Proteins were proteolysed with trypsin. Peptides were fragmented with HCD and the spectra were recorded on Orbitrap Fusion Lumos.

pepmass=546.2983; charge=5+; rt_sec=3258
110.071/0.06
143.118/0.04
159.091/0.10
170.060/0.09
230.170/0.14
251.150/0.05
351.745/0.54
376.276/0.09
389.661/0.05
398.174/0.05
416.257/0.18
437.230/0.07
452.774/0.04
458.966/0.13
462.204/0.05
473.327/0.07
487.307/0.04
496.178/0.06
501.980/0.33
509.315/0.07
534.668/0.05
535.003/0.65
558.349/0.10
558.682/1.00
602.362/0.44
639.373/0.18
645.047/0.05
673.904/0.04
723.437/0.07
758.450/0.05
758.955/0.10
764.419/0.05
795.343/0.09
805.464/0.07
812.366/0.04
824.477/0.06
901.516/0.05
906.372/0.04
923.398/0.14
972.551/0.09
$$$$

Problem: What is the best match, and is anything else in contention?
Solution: WLHNEDQMAVEK[TMT6plex]LSDGIRK[TMT6plex]
Certainty: 0.99

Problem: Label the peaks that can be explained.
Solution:
- immonium H, 110.071
- immonium W, 159.091
- whole tag, 230.170
- internal LH, 251.150
- y4^2, 351.745
- y1, 376.276
- b6-17^2, 389.661
- b6^2, 398.174
- b3, 437.230
- y6^2, 452.774
- y8^3, 458.966
- b7^2, 462.204
- internal EK[TMT6plex], 487.307
- internal HNED, 496.178
- y9^3, 501.980
- y7^2, 509.315
- y10^3, 535.003
- y11^3, 558.682
- y12^3, 602.362
- y13^3, 645.047
- y16^3, 764.419
- b6, 795.343
- b7-17, 906.372
- b7, 923.398